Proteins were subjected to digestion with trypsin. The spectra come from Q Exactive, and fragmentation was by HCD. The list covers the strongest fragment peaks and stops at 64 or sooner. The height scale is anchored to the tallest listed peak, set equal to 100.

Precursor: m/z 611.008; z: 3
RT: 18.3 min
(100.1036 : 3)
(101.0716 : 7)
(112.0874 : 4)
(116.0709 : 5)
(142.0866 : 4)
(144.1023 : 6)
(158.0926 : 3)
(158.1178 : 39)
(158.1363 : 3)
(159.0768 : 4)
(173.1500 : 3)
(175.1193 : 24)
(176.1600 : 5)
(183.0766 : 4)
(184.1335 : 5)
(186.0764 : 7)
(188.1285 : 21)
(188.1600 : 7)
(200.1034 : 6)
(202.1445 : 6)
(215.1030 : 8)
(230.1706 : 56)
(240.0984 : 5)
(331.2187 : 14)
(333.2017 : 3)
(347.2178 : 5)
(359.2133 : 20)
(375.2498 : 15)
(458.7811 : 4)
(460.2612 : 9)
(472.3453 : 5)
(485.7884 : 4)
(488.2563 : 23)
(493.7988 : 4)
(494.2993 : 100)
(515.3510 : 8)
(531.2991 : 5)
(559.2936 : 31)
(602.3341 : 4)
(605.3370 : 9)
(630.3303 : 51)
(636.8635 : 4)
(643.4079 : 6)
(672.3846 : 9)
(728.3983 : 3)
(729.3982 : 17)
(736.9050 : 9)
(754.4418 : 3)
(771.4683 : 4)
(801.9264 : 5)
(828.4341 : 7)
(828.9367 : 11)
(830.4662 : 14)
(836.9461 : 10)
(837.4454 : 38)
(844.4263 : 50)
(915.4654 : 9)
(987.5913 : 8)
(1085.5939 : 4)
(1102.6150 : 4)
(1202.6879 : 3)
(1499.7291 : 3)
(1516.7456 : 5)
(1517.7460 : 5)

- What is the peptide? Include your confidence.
  - (tmt)-EEAAVDAQQQK(tmt)R [very strong, 99%]

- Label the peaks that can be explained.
  175.12 → y1+
458.78 → y5++
987.59 → y6+
494.30 → y6++
1102.62 → y7+
636.86 → y9++
672.38 → y10++
736.91 → y11++
359.21 → b1+
488.26 → b2+
559.29 → b3+
630.33 → b4+
729.40 → b5+
844.43 → b6+
915.47 → b7+
158.09 → y1-NH3+
515.35 → y2-NH3+
643.41 → y3-NH3+
771.47 → y4-NH3+
485.79 → y6-NH3++
1085.59 → y7-NH3+
728.40 → y11-NH3++
331.22 → a1+
460.26 → a2+
531.30 → a3+
602.33 → a4+
605.34 → parent-NH3+++
200.10 → internal AQ
215.10 → internal VD
101.07 → immonium Q
112.09 → immonium R-NH3
230.17 → intact tag

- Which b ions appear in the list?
  b1, b2, b3, b4, b5, b6 and b7.

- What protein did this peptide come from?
  Plectin (Plec, Q9QXS1), residues 1550 to 1561.

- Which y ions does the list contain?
  y1, y5, y6, y7, y9, y10 and y11.

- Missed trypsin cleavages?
  Missed after K11; count 1.